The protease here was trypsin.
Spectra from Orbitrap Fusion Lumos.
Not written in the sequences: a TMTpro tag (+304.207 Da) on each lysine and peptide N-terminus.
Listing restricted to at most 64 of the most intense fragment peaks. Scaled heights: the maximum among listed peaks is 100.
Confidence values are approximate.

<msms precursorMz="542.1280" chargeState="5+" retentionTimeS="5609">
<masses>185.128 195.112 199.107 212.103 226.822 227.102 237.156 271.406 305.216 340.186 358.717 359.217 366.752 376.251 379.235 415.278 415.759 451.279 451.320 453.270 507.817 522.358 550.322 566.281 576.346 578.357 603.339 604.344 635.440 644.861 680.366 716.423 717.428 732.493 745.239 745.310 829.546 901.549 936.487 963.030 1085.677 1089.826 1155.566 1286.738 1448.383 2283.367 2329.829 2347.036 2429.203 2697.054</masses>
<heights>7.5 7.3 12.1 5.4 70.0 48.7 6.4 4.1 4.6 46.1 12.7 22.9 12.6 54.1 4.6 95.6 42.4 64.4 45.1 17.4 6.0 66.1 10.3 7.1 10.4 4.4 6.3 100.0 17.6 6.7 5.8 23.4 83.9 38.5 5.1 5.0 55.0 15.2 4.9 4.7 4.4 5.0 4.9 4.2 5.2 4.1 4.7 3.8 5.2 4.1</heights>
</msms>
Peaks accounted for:
185.128 → internal LA
195.112 → internal PP
199.107 → internal PE-CO
212.103 → internal NP
227.102 → internal PE
305.216 → cleaved tag
340.186 → internal PEI
366.752 → y4^2+
376.251 → b1
379.235 → internal PPLA
415.278 → y5^2+
451.320 → y1
453.270 → internal PEIL
522.358 → y2
550.322 → internal PEILP
566.281 → internal PEPEI
576.346 → a3
604.344 → b3
635.440 → y3
717.428 → b4
732.493 → y4
829.546 → y5
901.549 → b6
1085.677 → b8
Likeliest peptide: APMILALANPEPEILPPLAK
Confidence in the match: 99%
Molecular formula: C114[13C]14H214N24[15N]4O32S
Calculated monoisotopic mass: 2705.6051 Da
Error: -0.5 ppm
Residues the ladder does not order: P2-M3, L5-A6, L7-A8, N9-L15